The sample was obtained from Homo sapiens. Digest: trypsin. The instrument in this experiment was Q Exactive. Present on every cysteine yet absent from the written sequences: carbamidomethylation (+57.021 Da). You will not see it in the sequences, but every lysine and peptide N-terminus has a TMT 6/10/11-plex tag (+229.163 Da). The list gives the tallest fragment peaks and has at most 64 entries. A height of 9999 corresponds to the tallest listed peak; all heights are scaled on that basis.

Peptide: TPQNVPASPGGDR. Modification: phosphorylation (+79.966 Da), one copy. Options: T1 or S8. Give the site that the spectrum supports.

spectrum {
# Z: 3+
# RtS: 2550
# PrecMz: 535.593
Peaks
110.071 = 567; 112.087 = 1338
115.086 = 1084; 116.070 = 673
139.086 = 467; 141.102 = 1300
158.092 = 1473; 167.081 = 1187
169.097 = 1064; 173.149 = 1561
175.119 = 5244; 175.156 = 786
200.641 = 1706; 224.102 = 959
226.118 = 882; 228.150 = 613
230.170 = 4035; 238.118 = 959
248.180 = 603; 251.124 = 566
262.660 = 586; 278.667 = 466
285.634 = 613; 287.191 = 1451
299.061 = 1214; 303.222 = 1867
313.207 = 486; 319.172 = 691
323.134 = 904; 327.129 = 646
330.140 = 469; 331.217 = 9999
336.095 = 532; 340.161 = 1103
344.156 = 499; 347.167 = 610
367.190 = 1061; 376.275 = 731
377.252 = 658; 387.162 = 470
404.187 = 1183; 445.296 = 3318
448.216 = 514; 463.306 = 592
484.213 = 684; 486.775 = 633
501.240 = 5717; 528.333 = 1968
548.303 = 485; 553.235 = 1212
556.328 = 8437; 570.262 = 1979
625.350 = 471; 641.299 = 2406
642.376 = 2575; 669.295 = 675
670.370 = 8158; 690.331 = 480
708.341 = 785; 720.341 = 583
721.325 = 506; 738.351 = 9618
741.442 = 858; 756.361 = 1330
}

It sits on S8: TPQNVPAS[Phospho]PGGDR. Evidence: b1 at 331.217, b3 at 556.328 and b4 at 670.370. Fits S8. Does not fit T1.

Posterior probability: 99%
Annotated peaks: 112.087 -> imm. R-NH3, 141.102 -> int PA-CO, 158.092 -> y1-NH3, 169.097 -> int PA, 175.119 -> y1, 226.118 -> int PQ, 230.170 -> tag ion, 251.124 -> y5++, 285.634 -> y6-H3PO4++, 303.222 -> a1, 327.129 -> int PGGD, 330.140 -> y3-NH3, 331.217 -> b1, 336.095 -> int PAS[Phospho], 340.161 -> int PQN, 347.167 -> y3, 387.162 -> y4-NH3, 404.187 -> y4, 484.213 -> y5-NH3, 501.240 -> y5, 528.333 -> a3, 556.328 -> b3, 570.262 -> y6-H3PO4, 641.299 -> y7-H3PO4, 642.376 -> a4, 670.370 -> b4, 738.351 -> y8-H3PO4